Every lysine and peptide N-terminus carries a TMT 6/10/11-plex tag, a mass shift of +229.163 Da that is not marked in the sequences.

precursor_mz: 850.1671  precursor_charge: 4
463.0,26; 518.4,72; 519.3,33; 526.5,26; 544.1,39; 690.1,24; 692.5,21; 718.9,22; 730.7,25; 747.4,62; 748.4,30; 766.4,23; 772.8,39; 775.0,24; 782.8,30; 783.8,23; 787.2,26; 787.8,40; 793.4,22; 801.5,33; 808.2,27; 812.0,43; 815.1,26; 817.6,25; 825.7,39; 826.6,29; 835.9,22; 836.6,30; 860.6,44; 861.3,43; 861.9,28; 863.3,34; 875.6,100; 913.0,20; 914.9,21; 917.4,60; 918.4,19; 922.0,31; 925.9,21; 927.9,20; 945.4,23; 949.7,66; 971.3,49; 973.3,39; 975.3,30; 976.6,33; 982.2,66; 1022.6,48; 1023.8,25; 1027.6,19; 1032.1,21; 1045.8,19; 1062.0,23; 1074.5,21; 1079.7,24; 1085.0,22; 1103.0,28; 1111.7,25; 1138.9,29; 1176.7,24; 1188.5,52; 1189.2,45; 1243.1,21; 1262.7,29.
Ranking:
1. SSNTQQFGDNQQLFLGNIPHHASEDDLR | 0.90
Molecular formula: C142[13C]4H222N43[15N]O50 | Calculated monoisotopic mass: 3396.6286 Da | Explained intensity: 29% | Backbone bonds with an ion: 8 of 27 | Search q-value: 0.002 | Source protein: Rasputin (rin, Q9NH72)
What each peak is:
463.0,26 <unassigned>; 518.4,72 <y4 or b3>; 519.3,33 <unassigned>; 526.5,26 <unassigned>; 544.1,39 <unassigned>; 690.1,24 <unassigned>; 692.5,21 <unassigned>; 718.9,22 <unassigned>; 730.7,25 <unassigned>; 747.4,62 <b5>; 748.4,30 <b5 isotope>; 766.4,23 <unassigned>; 772.8,39 <unassigned>; 775.0,24 <unassigned>; 782.8,30 <unassigned>; 783.8,23 <unassigned>; 787.2,26 <unassigned>; 787.8,40 <y14^2+>; 793.4,22 <unassigned>; 801.5,33 <unassigned>; 808.2,27 <unassigned>; 812.0,43 <unassigned>; 815.1,26 <unassigned>; 817.6,25 <unassigned>; 825.7,39 <unassigned>; 826.6,29 <unassigned>; 835.9,22 <unassigned>; 836.6,30 <unassigned>; 860.6,44 <unassigned>; 861.3,43 <y15^2+>; 861.9,28 <unassigned>; 863.3,34 <unassigned>; 875.6,100 <b6>; 913.0,20 <b14^2+>; 914.9,21 <unassigned>; 917.4,60 <y16^2+>; 918.4,19 <unassigned>; 922.0,31 <unassigned>; 925.9,21 <unassigned>; 927.9,20 <unassigned>; 945.4,23 <unassigned>; 949.7,66 <unassigned>; 971.3,49 <unassigned>; 973.3,39 <unassigned>; 975.3,30 <unassigned>; 976.6,33 <unassigned>; 982.2,66 <unassigned>; 1022.6,48 <b7>; 1023.8,25 <b7 isotope>; 1027.6,19 <unassigned>; 1032.1,21 <unassigned>; 1045.8,19 <y18^2+>; 1062.0,23 <unassigned>; 1074.5,21 <unassigned>; 1079.7,24 <b8 or y9>; 1085.0,22 <unassigned>; 1103.0,28 <unassigned>; 1111.7,25 <b18^2+>; 1138.9,29 <unassigned>; 1176.7,24 <unassigned>; 1188.5,52 <y21^2+>; 1189.2,45 <unassigned>; 1243.1,21 <unassigned>; 1262.7,29 <unassigned>.

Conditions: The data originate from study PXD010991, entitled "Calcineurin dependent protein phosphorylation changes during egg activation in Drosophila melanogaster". This sample is of Drosophila melanogaster origin. Conditions of this sample: material: mature oocytes and activated unfertilized eggs (mixed in TMT set); extract: global proteome (high-pH reversed-phase fractions combined); mixed conditions: control and calcineurin-perturbed germline, oocyte and activated egg. Proteins were cut into peptides with trypsin. Instrument | Orbitrap Fusion. Expect fragment mass errors of up to 0.5 m/z.